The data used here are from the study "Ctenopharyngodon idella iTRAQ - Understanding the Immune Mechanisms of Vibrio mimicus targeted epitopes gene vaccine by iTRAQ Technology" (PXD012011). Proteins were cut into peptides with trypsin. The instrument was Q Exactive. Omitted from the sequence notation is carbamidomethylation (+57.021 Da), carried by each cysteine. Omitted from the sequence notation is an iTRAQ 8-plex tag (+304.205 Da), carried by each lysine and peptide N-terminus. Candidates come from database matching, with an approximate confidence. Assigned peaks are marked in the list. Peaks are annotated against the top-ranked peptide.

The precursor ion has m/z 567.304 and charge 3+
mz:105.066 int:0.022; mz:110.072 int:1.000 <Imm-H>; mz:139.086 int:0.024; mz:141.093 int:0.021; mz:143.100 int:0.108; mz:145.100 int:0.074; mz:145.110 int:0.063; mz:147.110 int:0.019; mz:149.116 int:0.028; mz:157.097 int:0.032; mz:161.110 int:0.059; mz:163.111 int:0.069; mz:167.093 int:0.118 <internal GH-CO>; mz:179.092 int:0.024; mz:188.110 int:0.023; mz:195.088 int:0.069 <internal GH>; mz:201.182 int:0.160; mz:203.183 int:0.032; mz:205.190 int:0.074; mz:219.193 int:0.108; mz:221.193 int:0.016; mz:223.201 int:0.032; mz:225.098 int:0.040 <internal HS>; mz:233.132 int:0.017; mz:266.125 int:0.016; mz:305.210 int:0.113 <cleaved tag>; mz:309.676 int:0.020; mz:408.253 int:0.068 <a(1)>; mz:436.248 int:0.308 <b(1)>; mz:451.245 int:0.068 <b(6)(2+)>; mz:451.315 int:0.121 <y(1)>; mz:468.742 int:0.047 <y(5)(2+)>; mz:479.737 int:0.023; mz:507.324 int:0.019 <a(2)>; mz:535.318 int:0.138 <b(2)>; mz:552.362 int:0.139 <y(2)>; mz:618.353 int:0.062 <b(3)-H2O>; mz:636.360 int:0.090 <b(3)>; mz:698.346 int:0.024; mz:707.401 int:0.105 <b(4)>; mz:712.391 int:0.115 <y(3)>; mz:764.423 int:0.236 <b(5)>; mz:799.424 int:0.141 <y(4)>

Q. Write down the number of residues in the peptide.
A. The peptide is 10 residues long.

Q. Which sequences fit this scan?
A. MVTAGHSCTK
Reliability: 99%

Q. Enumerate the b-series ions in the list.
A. b1, b2, b3, b4, b5 and b6.